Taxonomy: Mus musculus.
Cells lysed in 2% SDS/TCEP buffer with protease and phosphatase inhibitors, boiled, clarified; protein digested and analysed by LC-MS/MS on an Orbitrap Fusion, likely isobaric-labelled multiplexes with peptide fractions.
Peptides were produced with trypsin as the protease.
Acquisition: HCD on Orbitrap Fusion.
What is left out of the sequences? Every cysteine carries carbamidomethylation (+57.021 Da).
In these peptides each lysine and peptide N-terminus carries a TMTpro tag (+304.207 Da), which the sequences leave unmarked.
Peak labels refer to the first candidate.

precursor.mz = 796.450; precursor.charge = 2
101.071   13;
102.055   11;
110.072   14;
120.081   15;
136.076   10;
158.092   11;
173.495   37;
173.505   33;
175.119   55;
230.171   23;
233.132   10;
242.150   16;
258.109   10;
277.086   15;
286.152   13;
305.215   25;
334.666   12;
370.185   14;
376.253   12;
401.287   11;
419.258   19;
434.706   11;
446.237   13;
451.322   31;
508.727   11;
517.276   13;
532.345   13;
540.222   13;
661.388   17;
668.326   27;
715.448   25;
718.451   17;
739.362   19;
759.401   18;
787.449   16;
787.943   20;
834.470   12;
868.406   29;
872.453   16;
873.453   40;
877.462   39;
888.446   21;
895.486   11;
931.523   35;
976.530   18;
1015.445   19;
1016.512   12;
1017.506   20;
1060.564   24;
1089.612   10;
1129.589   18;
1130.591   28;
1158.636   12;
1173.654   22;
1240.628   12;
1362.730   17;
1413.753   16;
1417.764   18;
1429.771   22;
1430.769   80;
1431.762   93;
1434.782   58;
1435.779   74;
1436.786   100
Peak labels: 101.071 [imm(Q)], 102.055 [imm(E)], 158.092 [y1-NH3], 175.119 [y1], 286.152 [y2-NH3], 305.215 [intact tag], 419.258 [b1], 532.345 [b2], 661.388 [b3], 715.448 [y6], 787.449 [p-H2O²⁺], 787.943 [p-NH3²⁺], 877.462 [b5], 931.523 [y8], 976.530 [b6], 1060.564 [y9], 1089.612 [b7], 1158.636 [b8-H2O], 1173.654 [y10]
Potential peptides:
1. NLESEVLSLQR - 99%
Elemental formula: C62[13C]7H119N17[15N]2O23 | Matched intensity: 26% | Backbone bonds with an ion: 7 of 10 | Species: Mus musculus